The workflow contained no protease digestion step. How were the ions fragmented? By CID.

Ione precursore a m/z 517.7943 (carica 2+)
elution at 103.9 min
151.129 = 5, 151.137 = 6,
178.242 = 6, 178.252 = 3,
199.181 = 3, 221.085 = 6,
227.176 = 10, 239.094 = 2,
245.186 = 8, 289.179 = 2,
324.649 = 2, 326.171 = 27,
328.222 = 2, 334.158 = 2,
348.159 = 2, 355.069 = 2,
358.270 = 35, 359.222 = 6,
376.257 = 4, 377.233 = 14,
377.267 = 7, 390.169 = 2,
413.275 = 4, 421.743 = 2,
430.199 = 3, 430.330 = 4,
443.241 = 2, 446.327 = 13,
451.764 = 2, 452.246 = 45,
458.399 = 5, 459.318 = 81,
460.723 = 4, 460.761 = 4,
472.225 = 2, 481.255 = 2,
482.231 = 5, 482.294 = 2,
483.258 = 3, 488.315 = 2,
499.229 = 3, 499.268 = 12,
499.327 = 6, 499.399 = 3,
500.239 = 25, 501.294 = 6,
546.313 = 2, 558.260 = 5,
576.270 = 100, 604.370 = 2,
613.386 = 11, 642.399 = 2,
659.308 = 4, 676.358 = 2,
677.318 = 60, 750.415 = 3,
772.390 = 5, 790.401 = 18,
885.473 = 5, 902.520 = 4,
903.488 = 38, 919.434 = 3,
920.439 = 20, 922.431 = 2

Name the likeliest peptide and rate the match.
1. SLM[+15.9949]DLTLLL - secure, 99%

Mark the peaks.
y_2-18 = 227.18; y_2 = 245.19; internal LTL = 328.22; b_3 = 348.16; y_3 = 358.27; y_4 = 459.32; b_5-18 = 558.26; b_5 = 576.27; b_6-18 = 659.31; b_6 = 677.32; b_7-18 = 772.39; b_7 = 790.40; b_8-18 = 885.47; b_8 = 903.49

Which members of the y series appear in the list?
y2, y3 and y4.

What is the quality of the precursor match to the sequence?
From the calculated m/z, 517.7937, an error of +1.1 ppm follows.

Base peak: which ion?
The peak at m/z 576.270 is the ion b_5, which here means the first 5 residues (SLMDL), charge 1+.